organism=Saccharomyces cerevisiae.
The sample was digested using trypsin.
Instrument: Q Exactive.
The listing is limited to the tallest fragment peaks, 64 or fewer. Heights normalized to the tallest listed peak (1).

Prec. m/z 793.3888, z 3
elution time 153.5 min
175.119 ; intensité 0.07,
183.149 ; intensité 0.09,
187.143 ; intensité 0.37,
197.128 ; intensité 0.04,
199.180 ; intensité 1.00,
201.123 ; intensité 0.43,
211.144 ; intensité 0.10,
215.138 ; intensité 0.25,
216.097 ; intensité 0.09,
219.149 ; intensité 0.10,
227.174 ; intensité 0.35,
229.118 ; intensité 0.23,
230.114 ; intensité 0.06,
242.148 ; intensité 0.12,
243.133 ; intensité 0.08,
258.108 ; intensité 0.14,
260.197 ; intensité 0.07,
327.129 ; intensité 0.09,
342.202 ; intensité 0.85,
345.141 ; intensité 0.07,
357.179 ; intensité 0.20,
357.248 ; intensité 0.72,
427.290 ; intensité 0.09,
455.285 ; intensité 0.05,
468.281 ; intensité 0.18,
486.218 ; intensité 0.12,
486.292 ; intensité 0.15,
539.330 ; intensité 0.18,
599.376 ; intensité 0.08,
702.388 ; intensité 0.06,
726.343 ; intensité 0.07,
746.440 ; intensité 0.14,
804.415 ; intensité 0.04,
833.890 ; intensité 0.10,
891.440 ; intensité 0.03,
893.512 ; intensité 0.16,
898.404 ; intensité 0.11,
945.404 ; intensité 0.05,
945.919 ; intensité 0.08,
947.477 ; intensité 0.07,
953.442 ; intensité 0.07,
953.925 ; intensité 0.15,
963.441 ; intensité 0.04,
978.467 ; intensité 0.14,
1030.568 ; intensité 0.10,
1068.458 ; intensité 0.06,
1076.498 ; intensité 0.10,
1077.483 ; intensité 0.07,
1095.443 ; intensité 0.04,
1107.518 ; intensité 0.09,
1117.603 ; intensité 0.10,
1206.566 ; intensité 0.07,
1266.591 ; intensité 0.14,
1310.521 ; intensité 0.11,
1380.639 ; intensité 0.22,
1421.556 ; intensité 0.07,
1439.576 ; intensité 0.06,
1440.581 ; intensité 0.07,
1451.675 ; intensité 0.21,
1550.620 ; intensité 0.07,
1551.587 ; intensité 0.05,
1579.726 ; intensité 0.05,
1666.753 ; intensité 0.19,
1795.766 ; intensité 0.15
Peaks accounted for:
260.197: y2
357.248: y3
486.292: y4
599.376: y5
746.440: y6
893.512: y7
1030.568: y8
1117.603: y9
1266.591: y10
1380.639: y11
1451.675: y12
726.343: y12^2+
1579.726: y13
1666.753: y14
833.890: y14^2+
898.404: y15^2+
1076.498: y18^2+
227.174: b2
342.202: b3
455.285: b4
468.281: y4-H2O
953.442: y16-H2O^2+
953.925: y16-NH3^2+
1107.518: b19-H2O^2+
199.180: a2
427.290: a4
183.149: int PL-CO
201.123: int ID-CO
211.144: int PL
215.138: int IE-CO
216.097: int SQ
229.118: int ID
230.114: int QE-CO
242.148: int IQ
243.133: int IE
258.108: int QE
327.129: int QES-H2O
345.141: int QES
486.218: int DIQE
Proposed sequence: IIDIQESQANC(mmts)SHFFIEPLK
Est. probability: 99%
Modified residues: methylthio (MMTS) blocking on C11
Precursor mass error: -0.0 ppm
Share of listed intensity explained: 76%
Backbone bonds with an ion: 17 of 19
Protein match: Tyrosine-protein phosphatase YVH1 (YVH1, Q02256)
Taxon: Saccharomyces cerevisiae
Measured neutral mass: 2377.145 Da
Stretches of unproven order: L19-K20